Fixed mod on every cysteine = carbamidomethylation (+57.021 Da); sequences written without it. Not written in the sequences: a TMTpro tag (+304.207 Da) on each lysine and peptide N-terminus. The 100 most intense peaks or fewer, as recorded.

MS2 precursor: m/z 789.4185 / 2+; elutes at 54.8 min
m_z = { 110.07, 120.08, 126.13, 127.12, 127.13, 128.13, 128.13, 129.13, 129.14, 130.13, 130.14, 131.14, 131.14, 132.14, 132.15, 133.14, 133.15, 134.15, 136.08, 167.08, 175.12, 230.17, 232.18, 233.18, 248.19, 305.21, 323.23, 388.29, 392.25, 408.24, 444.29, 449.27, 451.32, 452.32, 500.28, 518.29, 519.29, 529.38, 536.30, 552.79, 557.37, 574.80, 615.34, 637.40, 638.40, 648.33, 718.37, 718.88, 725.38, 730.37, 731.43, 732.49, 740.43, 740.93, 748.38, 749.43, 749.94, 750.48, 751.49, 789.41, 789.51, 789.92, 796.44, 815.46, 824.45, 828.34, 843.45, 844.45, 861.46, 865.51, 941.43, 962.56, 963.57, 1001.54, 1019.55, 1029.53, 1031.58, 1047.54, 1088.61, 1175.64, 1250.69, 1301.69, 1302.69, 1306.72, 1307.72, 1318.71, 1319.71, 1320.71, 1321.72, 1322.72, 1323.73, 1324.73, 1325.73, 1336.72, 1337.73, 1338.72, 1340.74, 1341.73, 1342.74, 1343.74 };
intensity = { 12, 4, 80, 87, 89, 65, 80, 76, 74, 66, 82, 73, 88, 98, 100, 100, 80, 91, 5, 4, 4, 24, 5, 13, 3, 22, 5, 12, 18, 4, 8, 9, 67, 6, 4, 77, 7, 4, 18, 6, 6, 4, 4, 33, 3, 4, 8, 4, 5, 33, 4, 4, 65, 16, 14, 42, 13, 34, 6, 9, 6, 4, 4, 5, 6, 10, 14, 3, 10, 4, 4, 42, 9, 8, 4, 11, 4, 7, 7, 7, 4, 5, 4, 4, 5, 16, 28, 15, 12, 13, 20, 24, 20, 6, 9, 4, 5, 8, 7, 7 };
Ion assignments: y1 (451.32), y2 (637.40), y3 (750.48), y4 (865.51), y5 (962.56), b1 (392.25), b2 (449.27), b5 (828.34), b6 (941.43), y6-H3PO4 (1031.58), y7-H3PO4 (1088.61), b3-H3PO4 (518.29), b4-H3PO4 (615.34), b5-H3PO4 (730.37), b6-H3PO4 (843.45), b7-H3PO4 (1029.53), precursor-H3PO4(2+) (740.43), precursor(2+) (789.41), whole tag (305.21), tag reporter (126.13), tag reporter (127.12), tag reporter (127.13), tag reporter (128.13), tag reporter (128.13), tag reporter (129.13), tag reporter (129.14), tag reporter (130.13), tag reporter (130.14), tag reporter (131.14), tag reporter (131.14), tag reporter (132.14), tag reporter (132.15), tag reporter (133.14), tag reporter (133.15), tag reporter (134.15), y1 iso1 (452.32), b3-H3PO4 iso1 (519.29), y2 iso1 (638.40), precursor-H3PO4(2+) iso1 (740.93), y3 iso1 (751.49), b6-H3PO4 iso1 (844.45), y5 iso1 (963.57)
Best candidate: SGS[Phospho]PDLWK (99%)
Modifications: phosphorylation on S3 | Molecular formula: C56[13C]14H111N12[15N]4O22P | Calculated mass: 1576.8148 Da | Precursor mass error: +4.9 ppm | Intensity explained: 78% | Cleavages seen: 7 of 7 | Protein match: Chromosome alignment-maintaining phosphoprotein 1 (CHAMP1, Q96JM3) | Protein's organism: Homo sapiens | Cleavage: one end was not made by the enzyme | Residues the ladder does not order: none

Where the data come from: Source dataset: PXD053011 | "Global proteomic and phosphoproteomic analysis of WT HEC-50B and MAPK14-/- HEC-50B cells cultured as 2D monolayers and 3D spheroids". Species: Homo sapiens. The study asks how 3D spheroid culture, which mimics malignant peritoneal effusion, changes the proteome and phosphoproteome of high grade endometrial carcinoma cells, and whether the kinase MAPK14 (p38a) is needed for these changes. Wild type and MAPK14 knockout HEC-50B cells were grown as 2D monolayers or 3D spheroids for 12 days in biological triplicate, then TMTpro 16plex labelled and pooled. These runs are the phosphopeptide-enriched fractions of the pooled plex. The sample: strain: HEC-50B; material: cells; time: 12 days culture; extract: phosphopeptides (Fe-NTA enrichment); mixed conditions: wild type and MAPK14 knockout, 2D monolayer and 3D spheroid; fraction: 4. Digestion was done with trypsin. Mass spectrometer Orbitrap Exploris 480, fragmentation HCD.